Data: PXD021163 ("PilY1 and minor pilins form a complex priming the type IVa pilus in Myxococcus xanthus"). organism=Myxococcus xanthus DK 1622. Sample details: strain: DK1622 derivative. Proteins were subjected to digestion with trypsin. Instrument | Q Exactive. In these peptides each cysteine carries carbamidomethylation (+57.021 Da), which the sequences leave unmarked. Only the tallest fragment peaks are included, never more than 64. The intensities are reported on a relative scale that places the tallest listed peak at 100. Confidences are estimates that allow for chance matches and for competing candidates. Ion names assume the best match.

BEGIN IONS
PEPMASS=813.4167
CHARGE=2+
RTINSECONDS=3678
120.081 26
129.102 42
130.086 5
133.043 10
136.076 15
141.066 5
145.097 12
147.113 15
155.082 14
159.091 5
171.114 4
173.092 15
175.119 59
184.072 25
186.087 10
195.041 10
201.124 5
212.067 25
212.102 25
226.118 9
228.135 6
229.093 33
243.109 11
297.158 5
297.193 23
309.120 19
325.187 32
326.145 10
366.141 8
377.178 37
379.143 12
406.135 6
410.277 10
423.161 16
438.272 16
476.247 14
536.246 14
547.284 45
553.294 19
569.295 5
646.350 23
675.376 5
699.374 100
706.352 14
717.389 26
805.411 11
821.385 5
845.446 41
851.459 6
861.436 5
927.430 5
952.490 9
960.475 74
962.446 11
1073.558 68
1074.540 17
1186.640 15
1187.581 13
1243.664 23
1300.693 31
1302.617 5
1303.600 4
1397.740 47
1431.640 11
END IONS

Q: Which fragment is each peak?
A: 175.119: y1; 377.178: y3; 476.247: y4; 547.284: y5; 646.350: y6; 717.389: y7; 845.446: y8; 960.475: y9; 1073.558: y10; 1186.640: y11; 1243.664: y12; 1300.693: y13; 1397.740: y14; 699.374: y14^2; 229.093: b2; 326.145: b3; 212.067: b2-NH3; 309.120: b3-NH3; 366.141: b4-NH3; 423.161: b5-NH3; 536.246: b6-NH3; 155.082: PG internal; 171.114: GL internal; 212.102: NP internal; 228.135: GGL internal; 325.187: PGGL internal; 438.272: PGGLL internal; 553.294: PGGLLD internal

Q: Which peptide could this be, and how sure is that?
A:
- NNPGGLLDQAVAVSDR (confidence 99%)